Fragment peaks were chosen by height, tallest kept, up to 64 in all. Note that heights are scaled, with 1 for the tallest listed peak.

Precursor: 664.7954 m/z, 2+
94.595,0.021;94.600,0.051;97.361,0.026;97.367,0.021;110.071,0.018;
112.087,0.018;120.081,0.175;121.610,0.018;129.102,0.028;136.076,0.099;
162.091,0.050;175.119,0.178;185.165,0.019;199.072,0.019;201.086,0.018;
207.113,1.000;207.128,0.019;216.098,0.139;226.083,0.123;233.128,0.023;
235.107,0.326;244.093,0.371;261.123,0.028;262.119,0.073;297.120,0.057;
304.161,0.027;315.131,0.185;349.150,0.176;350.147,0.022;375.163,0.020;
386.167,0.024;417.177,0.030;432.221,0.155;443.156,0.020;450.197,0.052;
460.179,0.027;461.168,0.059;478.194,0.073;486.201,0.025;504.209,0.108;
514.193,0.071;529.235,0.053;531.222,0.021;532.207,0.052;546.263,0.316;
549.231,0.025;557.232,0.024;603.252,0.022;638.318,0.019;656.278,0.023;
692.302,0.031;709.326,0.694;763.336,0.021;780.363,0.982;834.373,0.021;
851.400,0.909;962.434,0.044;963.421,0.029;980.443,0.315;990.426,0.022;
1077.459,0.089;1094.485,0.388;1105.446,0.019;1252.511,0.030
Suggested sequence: SFNEAAYNGAER
Confidence: firm
Close rivals: none
Modifications: none
Chemical formula: C56H81N17O21
Bond coverage: 9 of 11
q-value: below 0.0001
Protein match: Nucleoside-binding protein (Pden_0528, A1AZE6)
Species: Paracoccus denitrificans
Fragment assignments:
94.595,0.021 "none";94.600,0.051 "none";97.361,0.026 "none";97.367,0.021 "none";110.071,0.018 "none";
112.087,0.018 "immonium R-NH3";120.081,0.175 "immonium F";121.610,0.018 "none";129.102,0.028 "none";136.076,0.099 "immonium Y";
162.091,0.050 "none";175.119,0.178 "y1";185.165,0.019 "none";199.072,0.019 "none";201.086,0.018 "internal EA";
207.113,1.000 "a2";207.128,0.019 "none";216.098,0.139 "internal NE-CO";226.083,0.123 "internal NE-H2O";233.128,0.023 "none";
235.107,0.326 "b2";244.093,0.371 "internal NE";261.123,0.028 "none";262.119,0.073 "internal FN";297.120,0.057 "internal NEA-H2O";
304.161,0.027 "y2";315.131,0.185 "internal NEA";349.150,0.176 "b3";350.147,0.022 "none";375.163,0.020 "none";
386.167,0.024 "internal NEAA";417.177,0.030 "none";432.221,0.155 "y4";443.156,0.020 "none";450.197,0.052 "a4";
460.179,0.027 "b4-H2O";461.168,0.059 "b4-NH3";478.194,0.073 "b4";486.201,0.025 "none";504.209,0.108 "none";
514.193,0.071 "none";529.235,0.053 "y5-NH3";531.222,0.021 "b5-H2O";532.207,0.052 "b5-NH3";546.263,0.316 "y5";
549.231,0.025 "b5";557.232,0.024 "none";603.252,0.022 "none";638.318,0.019 "none";656.278,0.023 "parent-NH3 2+";
692.302,0.031 "y6-NH3";709.326,0.694 "y6";763.336,0.021 "y7-NH3";780.363,0.982 "y7";834.373,0.021 "y8-NH3";
851.400,0.909 "y8";962.434,0.044 "y9-H2O";963.421,0.029 "y9-NH3";980.443,0.315 "y9";990.426,0.022 "none";
1077.459,0.089 "y10-NH3";1094.485,0.388 "y10";1105.446,0.019 "none";1252.511,0.030 "none"

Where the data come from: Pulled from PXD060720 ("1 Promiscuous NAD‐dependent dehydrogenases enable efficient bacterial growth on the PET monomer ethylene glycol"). The analysed material came from Paracoccus denitrificans SD1. Experimental condition: material: cells. The enzyme used for digestion was trypsin. Which instrument and fragmentation? Orbitrap Exploris 480 and HCD.